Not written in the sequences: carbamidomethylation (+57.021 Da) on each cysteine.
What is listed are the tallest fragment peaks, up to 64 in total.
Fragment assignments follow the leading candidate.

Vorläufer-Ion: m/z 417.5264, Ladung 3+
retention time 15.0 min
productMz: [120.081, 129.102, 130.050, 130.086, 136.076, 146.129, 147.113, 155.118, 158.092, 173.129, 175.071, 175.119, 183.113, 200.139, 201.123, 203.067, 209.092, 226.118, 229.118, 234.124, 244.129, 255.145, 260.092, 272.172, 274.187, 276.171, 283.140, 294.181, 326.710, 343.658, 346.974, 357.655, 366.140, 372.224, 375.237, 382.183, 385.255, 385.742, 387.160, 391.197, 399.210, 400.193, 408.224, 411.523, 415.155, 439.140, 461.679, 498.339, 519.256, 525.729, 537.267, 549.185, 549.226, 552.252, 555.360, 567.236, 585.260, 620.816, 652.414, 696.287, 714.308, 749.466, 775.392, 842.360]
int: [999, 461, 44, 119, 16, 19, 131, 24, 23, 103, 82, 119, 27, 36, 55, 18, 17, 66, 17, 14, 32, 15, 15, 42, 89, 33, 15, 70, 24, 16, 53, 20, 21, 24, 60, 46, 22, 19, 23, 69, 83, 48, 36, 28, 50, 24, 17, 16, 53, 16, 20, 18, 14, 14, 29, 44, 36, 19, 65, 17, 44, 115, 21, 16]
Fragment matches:
147.113,y(1)
294.181,y(2)
408.224,y(3)
537.267,y(4)
552.252,y(9)^2+
276.171,b(2)
415.155,b(3)
585.260,b(5)
714.308,b(6)
357.655,b(6)^2+
129.102,y(1)-H2O
130.086,y(1)-NH3
391.197,y(3)-NH3
519.256,y(4)-H2O
696.287,b(6)-H2O
387.160,a(3)
411.523,p-H2O^3+
439.140,int(D(al)LGE)
120.081,imm F
Plausible peptides:
* FKDLGEENFK with an aluminium ion in place of three protons (+23.958 Da) (unlocalised) | 90%
From protein: Albumin (ALB, P02768)

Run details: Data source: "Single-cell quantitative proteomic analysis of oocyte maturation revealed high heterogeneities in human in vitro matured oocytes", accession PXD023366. Species: Homo sapiens. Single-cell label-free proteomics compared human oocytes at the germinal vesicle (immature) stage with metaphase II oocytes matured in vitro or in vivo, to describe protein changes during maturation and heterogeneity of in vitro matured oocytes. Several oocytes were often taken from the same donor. Sample details: material: oocyte (single cell); time: metaphase II; treatment: in vitro maturation. Peptides were produced with trypsin as the protease. Instrument used: Q Exactive HF. Fragmentation used: HCD.